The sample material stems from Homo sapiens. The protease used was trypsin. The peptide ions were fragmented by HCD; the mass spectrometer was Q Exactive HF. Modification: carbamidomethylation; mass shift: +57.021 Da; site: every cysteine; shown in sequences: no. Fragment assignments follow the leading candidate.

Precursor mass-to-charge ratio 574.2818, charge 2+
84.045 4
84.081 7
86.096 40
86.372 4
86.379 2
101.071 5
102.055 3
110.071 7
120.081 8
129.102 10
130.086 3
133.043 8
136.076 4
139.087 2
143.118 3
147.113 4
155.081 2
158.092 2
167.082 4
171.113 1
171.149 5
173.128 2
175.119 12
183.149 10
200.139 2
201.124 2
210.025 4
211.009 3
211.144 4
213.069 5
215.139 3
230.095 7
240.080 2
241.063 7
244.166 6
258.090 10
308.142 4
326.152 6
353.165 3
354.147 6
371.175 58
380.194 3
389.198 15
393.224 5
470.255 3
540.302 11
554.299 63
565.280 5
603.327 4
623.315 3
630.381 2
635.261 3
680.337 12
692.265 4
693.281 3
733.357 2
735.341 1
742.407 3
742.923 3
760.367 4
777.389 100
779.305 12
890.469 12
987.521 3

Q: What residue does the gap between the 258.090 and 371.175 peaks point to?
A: The separation is 113.085, consistent with leucine or isoleucine (L/I) at residue mass 113.084.

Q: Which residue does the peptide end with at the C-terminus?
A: That is arginine (R).

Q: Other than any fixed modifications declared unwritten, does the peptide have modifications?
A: No, none.

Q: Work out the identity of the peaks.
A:
777.389  y7
371.175  b3
86.096  immonium L/I
389.198  y7 2+
890.469  y8
175.119  y1
680.337  y6
258.090  b2
183.149  internal PL-CO
120.081  immonium F
133.043  a1
230.095  a2
565.280  precursor-H2O 2+
393.224  y3
84.045  immonium E-H2O
211.144  internal PL
760.367  y7-NH3
380.194  y7-H2O 2+
353.165  b3-H2O
623.315  y5
987.521  y9
102.055  immonium E
240.080  b2-H2O
158.092  y1-NH3
155.081  internal PG

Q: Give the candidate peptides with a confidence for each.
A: CPLPGTEAFR, probability 0.99

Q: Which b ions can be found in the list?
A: b2 and b3.

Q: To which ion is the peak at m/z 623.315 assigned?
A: The m/z 623.315 peak is y5, meaning the last 5 residues (TEAFR), charge 1+.

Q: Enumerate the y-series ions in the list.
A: y1, y3, y5, y6, y7, y8 and y9.